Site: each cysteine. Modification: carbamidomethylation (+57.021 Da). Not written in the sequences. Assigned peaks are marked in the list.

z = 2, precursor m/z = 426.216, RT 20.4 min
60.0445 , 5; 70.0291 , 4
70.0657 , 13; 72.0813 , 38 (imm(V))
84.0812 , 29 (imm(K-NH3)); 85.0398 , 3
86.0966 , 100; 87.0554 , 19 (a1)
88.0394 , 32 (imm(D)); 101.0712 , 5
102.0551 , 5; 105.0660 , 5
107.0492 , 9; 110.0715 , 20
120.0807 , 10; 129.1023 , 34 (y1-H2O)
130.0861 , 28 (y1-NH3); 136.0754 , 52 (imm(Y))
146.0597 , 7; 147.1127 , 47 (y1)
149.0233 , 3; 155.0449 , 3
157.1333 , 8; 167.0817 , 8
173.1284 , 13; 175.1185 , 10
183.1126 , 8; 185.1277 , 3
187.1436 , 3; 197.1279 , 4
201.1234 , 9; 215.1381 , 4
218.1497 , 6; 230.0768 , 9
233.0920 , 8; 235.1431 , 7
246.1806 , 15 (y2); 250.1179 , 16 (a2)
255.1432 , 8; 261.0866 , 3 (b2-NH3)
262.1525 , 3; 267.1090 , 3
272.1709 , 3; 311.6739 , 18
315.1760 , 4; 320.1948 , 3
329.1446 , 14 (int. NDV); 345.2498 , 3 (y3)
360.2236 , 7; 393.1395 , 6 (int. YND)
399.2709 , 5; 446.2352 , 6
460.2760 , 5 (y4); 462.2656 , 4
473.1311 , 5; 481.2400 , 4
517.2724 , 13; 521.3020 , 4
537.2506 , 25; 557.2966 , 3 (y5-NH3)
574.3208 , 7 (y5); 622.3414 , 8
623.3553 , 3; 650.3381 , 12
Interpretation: NYNDVVK
Estimated confidence: 99%
Modifications: none | Chemical formula: C37H58N10O13 | Bonds covered: 5 of 6 | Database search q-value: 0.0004 | Neutral mass: 850.417 Da

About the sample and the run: The sample was obtained from Schistosoma mansoni. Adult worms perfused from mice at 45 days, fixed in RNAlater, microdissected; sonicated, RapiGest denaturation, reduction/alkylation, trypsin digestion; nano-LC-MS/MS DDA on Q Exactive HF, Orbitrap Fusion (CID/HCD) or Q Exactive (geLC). For digestion, trypsin was used.